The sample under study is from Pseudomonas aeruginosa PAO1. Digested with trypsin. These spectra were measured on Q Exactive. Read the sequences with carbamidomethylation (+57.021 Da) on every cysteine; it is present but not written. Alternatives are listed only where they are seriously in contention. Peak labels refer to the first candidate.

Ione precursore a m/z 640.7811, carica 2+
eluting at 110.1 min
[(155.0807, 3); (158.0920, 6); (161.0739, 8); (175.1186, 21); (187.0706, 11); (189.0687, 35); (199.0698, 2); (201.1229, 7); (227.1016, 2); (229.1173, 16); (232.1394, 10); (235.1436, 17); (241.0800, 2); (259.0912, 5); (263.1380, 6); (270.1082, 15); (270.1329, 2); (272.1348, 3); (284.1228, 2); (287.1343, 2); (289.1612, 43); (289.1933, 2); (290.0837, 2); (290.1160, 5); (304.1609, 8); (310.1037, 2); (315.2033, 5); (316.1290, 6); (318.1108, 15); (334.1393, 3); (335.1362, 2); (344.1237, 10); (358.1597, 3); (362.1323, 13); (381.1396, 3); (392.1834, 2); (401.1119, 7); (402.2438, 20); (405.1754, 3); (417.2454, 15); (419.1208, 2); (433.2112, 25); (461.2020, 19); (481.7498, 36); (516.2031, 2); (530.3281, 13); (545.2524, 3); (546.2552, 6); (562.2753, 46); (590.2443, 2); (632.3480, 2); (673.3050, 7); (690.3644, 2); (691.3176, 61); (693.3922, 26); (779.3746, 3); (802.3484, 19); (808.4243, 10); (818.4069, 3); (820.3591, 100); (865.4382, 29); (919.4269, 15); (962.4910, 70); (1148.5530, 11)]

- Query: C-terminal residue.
  R = arginine.

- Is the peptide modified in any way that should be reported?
  Yes, it is modified: cyclisation to pyroglutamate on the N-terminus.

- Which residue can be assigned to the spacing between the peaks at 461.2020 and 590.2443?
  The separation is 129.0423, consistent with glutamate (E) at residue mass 129.0426.

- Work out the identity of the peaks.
  175.1186 y1 +R | 232.1394 y2 +G | 289.1612 y3 +G | 402.2438 y4 +L | 562.2753 y5 +C | 691.3176 y6 +E | 820.3591 y7 +E | 919.4269 y8 +V | 199.0698 b2 +(pyro)-QS | 362.1323 b3 +Y | 461.2020 b4 +V | 590.2443 b5 +E | 158.0920 y1-NH3 | 272.1348 y3-NH3 | 545.2524 y5-NH3 | 673.3050 y6-H2O | 802.3484 y7-H2O | 344.1237 b3-H2O | 334.1393 a3 | 201.1229 internal VE-CO | 229.1173 internal VE | 235.1436 internal YV-CO | 241.0800 internal EE-H2O | 259.0912 internal EE | 263.1380 internal YV | 358.1597 internal VEE | 392.1834 internal YVE | 401.1119 internal EEC-H2O | 419.1208 internal EEC

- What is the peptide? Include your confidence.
  #1 (pyro)-QSYVEECLGGR (almost certain, 99%)
Apparently also in the isolation window: MGEPGDYLIER (2+), giving 189.0687 b2 | 304.1609 y2 | 318.1108 b3 | 417.2454 y3 | 530.3281 y4 | 693.3922 y5 | 865.4382 y7 | 962.4910 y8 | 1148.5530 y10